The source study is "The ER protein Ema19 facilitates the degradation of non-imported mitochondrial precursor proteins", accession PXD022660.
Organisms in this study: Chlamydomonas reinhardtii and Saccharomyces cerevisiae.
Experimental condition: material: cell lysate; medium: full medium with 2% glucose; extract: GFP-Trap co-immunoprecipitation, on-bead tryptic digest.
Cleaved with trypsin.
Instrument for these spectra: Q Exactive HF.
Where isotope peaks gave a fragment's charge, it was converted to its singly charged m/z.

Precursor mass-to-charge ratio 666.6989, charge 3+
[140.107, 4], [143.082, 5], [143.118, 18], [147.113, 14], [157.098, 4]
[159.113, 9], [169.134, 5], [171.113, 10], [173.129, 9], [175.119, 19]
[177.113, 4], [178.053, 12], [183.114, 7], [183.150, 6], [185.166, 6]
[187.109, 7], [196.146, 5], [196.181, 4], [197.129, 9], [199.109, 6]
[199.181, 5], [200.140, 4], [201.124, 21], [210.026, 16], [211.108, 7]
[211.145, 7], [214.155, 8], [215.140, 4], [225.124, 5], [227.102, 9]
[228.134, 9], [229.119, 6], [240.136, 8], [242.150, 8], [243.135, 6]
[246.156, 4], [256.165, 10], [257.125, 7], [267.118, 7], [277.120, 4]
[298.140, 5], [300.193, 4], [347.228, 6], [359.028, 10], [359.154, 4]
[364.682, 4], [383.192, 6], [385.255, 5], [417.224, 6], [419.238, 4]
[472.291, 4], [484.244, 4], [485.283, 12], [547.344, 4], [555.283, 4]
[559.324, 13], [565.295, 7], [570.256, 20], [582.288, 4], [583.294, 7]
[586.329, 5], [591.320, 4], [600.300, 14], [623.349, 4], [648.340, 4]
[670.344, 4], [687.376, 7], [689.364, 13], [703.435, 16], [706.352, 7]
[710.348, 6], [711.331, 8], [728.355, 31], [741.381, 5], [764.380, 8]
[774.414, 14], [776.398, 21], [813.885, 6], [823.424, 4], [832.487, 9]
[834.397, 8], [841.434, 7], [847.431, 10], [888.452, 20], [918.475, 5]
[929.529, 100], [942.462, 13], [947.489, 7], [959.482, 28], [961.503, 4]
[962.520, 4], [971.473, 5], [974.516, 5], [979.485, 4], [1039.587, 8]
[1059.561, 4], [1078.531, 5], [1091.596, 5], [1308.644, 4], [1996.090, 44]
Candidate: IQTEQQIEVPEGVTVSIK (very high, 99%)
Monoisotopic mass: 1997.0681 Da
Matched intensity: 28%
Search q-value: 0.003
Source protein: Large ribosomal subunit protein uL6A (RPL9A, P05738)
Organism: Saccharomyces cerevisiae
Observed mass: 1997.075 Da
Specificity: one end was not made by the enzyme
Ions assigned: y1 147.113, a2 214.155, y4-NH3 2+ 215.140, b2-NH3 225.124, b2 242.150, int(VTV) 300.193, y3 347.228, int(QTE) 359.154, int(VPEG) 383.192, y5 547.344, b5-H2O 582.288, b5 600.300, y7 703.435, b6-H2O 710.348, b6-NH3 711.331, b6 728.355, b7-H2O 823.424, y8 832.487, b7 841.434, y9 929.529